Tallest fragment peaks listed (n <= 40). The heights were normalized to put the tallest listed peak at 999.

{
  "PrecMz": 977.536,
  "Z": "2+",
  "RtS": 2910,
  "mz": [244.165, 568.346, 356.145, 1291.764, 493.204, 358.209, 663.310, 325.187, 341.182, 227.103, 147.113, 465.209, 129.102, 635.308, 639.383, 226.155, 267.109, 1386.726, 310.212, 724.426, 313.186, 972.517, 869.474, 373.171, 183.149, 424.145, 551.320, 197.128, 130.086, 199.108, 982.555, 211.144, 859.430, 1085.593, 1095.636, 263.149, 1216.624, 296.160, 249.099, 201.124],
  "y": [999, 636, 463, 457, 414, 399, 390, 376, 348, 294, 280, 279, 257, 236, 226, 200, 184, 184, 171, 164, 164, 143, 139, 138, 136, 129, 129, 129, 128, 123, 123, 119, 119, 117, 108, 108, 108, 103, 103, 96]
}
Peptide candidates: {"VAPEEHPVLLTEAPINPK": 0.99}
Modifications: none
Formula: C89H144N22O27
Calculated monoisotopic mass: 1953.0571 Da
Share of listed intensity explained: 84%
Bond coverage: 9 of 17
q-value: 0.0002
Neutral mass: 1953.057 Da
Fragment matches: 244.165 = y2+; 568.346 = y5+; 356.145 = internal PEE; 1291.764 = y12+; 493.204 = internal PEEH; 358.209 = y3+; 663.310 = b6+; 325.187 = internal PIN; 341.182 = y3-NH3+; 227.103 = internal PE; 147.113 = y1+; 129.102 = y1-H2O+; 639.383 = y6+; 226.155 = y2-H2O+; 267.109 = internal EH; 1386.726 = b13+; 310.212 = internal PVL; 972.517 = b9+; 869.474 = y8+; 183.149 = internal PI-CO; 551.320 = y5-NH3+; 197.128 = internal PV; 130.086 = y1-NH3+; 199.108 = internal PE-CO; 982.555 = y9+; 211.144 = internal PI; 859.430 = b8+; 1085.593 = b10+; 1095.636 = y10+; 249.099 = internal EH-H2O

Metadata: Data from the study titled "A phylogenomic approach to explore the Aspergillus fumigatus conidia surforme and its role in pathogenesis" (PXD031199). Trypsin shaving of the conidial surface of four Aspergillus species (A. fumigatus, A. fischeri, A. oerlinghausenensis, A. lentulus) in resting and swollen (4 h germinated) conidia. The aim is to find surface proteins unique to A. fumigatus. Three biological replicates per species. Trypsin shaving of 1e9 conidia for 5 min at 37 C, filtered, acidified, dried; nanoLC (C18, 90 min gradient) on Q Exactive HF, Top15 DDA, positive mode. Experimental condition: material: conidial surface peptides (trypsin shaving); medium: potato dextrose agar. Enzyme: trypsin. Spectra were acquired on Q Exactive HF.